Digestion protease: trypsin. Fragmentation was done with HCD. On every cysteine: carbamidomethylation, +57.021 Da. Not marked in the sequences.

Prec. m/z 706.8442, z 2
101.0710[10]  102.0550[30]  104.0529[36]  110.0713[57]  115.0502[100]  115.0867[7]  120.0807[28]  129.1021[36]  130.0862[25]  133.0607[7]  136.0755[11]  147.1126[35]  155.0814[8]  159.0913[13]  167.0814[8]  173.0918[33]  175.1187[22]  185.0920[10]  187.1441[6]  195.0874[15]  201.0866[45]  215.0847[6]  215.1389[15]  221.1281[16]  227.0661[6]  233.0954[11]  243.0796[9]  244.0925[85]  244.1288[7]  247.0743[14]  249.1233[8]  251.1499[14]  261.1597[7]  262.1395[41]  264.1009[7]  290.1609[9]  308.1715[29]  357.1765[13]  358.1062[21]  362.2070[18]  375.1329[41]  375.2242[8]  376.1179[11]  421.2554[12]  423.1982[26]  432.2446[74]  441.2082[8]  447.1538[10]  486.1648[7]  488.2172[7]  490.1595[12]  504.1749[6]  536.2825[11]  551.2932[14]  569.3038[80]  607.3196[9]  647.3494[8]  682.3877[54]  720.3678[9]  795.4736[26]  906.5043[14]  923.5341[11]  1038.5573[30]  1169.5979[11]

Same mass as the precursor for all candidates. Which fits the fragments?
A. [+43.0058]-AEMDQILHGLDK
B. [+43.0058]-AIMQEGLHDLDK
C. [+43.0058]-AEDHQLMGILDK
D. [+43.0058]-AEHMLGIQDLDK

A fits best. Matched b and y ions stand at 14 for A, 4 for B, 6 for C and 6 for D.

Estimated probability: 0.99
Marked peaks: {"imm(Q)": 101.0710, "imm(E)": 102.0550, "imm(M)": 104.0529, "imm(H)": 110.0713, "b1+": 115.0502, "y1-H2O+": 129.1021, "y1-NH3+": 130.0862, "y1+": 147.1126, "int. HG": 195.0874, "b2+": 244.0925, "y2-H2O+": 244.1288, "int. MD": 247.0743, "int. LH": 251.1499, "y2+": 262.1395, "int. LHG": 308.1715, "int. DQI": 357.1765, "int. EMD-H2O": 358.1062, "b3+": 375.1329, "y3+": 375.2242, "int. EMD": 376.1179, "int. ILHG": 421.2554, "int. HGLD": 423.1982, "y4+": 432.2446, "int. MDQI": 488.2172, "b4+": 490.1595, "int. EMDQ": 504.1749, "y5-H2O+": 551.2932, "y5+": 569.3038, "y6+": 682.3877, "y7+": 795.4736, "y8-NH3+": 906.5043, "y8+": 923.5341, "y9+": 1038.5573, "y10+": 1169.5979}